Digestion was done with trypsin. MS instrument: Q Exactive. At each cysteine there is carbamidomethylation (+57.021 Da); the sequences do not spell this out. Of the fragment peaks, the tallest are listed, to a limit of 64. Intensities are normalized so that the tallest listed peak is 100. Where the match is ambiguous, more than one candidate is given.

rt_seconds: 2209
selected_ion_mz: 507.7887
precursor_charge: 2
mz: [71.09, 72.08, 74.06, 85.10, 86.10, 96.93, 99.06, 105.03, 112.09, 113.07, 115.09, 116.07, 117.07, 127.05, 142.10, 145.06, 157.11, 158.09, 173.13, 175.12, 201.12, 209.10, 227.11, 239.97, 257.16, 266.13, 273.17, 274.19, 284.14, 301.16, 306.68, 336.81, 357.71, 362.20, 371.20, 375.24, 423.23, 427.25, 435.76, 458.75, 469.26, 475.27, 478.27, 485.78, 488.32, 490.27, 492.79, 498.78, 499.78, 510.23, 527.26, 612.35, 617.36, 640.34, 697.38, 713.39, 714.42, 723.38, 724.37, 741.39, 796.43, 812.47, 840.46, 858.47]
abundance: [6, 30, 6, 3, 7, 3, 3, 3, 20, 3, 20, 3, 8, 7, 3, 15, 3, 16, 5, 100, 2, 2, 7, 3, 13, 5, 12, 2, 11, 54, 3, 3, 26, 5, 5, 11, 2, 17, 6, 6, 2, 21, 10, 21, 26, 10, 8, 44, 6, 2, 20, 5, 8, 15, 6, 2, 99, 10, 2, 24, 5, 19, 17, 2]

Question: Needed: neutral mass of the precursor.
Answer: The neutral mass is 1013.563 Da, from (m/z − 1.00728) × 2.

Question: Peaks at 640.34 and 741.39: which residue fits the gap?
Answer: A difference of 101.05 is observed; it matches threonine (T), residue mass 101.05.

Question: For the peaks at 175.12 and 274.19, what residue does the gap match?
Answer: Observed difference: 99.07. Matching residue: valine (V). Residue mass: 99.07.

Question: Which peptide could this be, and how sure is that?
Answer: GSRPEITVR
Probability correct: 0.99

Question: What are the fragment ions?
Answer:
175.12,y1
714.42,y6
301.16,b3
498.78,parent-H2O++
72.08,immonium V
357.71,y6++
488.32,y4
741.39,b7
527.26,b5
112.09,immonium R-NH3
812.47,a8
840.46,b8
427.25,y7-NH3++
158.09,y1-NH3
145.06,b2
640.34,b6
257.16,y2-NH3
273.17,a3
284.14,b3-NH3
375.24,y3
723.38,b7-H2O
117.07,a2
617.36,y5
127.05,b2-H2O
86.10,immonium L/I
435.76,y7++
74.06,immonium T
612.35,a6
371.20,b7++
362.20,b7-H2O++
173.13,TV-CO internal
157.11,y1-H2O
274.19,y2
201.12,TV internal
713.39,a7
510.23,b5-NH3

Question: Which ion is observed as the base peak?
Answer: m/z 175.12 is labelled y1, which refers to the last residue (R), charge 1+.

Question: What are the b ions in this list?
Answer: b2, b3, b5, b6, b7 and b8.

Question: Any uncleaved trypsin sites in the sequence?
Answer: None present.